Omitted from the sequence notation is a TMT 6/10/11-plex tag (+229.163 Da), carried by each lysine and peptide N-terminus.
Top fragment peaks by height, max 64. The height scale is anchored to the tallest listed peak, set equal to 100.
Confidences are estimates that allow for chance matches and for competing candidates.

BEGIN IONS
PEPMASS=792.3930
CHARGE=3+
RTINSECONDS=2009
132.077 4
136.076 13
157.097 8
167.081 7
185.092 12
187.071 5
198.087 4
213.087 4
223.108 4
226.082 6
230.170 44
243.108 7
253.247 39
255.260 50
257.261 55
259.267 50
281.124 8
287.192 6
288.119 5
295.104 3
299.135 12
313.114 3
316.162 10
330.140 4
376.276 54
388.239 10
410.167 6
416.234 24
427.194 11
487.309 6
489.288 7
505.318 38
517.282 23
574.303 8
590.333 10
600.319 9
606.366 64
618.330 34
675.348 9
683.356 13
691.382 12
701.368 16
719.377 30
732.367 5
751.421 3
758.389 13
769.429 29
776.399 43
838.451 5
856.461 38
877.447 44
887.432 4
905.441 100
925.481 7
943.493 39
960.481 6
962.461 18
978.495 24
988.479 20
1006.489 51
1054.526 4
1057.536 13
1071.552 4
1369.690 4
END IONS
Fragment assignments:
376.28 → y1
505.32 → y2
606.37 → y3
769.43 → y4
856.46 → y5
943.49 → y6
1071.55 → y7
1369.69 → y10
287.19 → b1
416.23 → b2
517.28 → b3
618.33 → b4
719.38 → b5
776.40 → b6
905.44 → b7
1006.49 → b8
487.31 → y2-H2O
751.42 → y4-H2O
838.45 → y5-H2O
925.48 → y6-H2O
1054.53 → y7-NH3
600.32 → b4-H2O
701.37 → b5-H2O
758.39 → b6-H2O
887.43 → b7-H2O
988.48 → b8-H2O
388.24 → a2
489.29 → a3
590.33 → a4
691.38 → a5
877.45 → a7
978.50 → a8
157.10 → internal PS-CO
167.08 → internal PS-H2O
185.09 → internal PS
187.07 → internal GE
243.11 → internal NQ
281.12 → internal PSN-H2O
288.12 → internal TGE
299.14 → internal PSN
330.14 → internal SNQ
427.19 → internal PSNQ
136.08 → imm Y
230.17 → intact tag
Best hit: GETTTGETPSNQSSYTEK
Assignment confidence: 99%
Mods: only the fixed ones | Molecular formula: C93[13C]8H161N23[15N]2O40 | Monoisotopic mass: 2374.1542 Da | Error: +1.3 ppm | Intensity explained: 75% | Bond coverage: 15 of 17 | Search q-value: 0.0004 | Protein's organism: Pisum sativum

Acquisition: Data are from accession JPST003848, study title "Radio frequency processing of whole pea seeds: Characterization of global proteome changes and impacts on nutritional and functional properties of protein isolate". Species of origin: Lathyrus oleraceus subsp. oleraceus. The sample: material: seed protein isolate. The proteins were cleaved with trypsin. Acquisition was done on Q Exactive.